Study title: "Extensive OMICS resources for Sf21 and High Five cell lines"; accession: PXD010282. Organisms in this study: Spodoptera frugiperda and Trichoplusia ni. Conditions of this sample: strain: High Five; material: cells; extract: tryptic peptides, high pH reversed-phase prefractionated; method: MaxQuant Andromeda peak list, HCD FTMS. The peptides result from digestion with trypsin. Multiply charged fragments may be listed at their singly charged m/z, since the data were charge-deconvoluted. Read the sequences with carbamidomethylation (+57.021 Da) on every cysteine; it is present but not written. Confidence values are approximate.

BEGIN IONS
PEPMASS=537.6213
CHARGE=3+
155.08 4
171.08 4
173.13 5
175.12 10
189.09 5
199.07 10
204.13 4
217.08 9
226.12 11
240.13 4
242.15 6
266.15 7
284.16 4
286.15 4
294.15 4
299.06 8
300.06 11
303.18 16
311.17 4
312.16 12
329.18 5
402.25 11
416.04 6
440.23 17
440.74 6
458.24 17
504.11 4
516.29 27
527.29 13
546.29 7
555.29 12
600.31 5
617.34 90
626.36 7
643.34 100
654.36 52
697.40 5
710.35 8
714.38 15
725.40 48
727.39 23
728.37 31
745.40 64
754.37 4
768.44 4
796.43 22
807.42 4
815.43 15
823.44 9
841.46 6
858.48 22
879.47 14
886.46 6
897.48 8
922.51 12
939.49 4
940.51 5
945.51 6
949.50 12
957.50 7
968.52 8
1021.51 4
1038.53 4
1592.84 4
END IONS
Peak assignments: [(204.13, "y2"), (546.29, "y6"), (643.34, "y7"), (714.38, "y8"), (815.43, "y9"), (886.46, "y10"), (957.50, "y11"), (458.24, "b4"), (555.29, "b5"), (654.36, "b6"), (725.40, "b7"), (796.43, "b8"), (897.48, "b9"), (968.52, "b10"), (939.49, "y11-H2O"), (440.23, "b4-H2O"), (879.47, "b9-H2O"), (527.29, "a5"), (626.36, "a6"), (697.40, "a7"), (768.44, "a8"), (240.13, "internal APA"), (242.15, "internal VAA"), (266.15, "internal SPV-H2O"), (284.16, "internal SPV"), (311.17, "internal APAA")]
Candidate: RVDSPVAATAPAAAEGK
Confidence in the match: very strong
Modified residues: none; Molecular formula: C68H115N21O24; Precursor mass error: -0.2 ppm; Matched intensity: 46%; Bonds covered: 9 of 16; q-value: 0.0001; Measured neutral mass: 1609.842 Da; Stretches of unproven order: R1-S4, A12-E15, G16-K17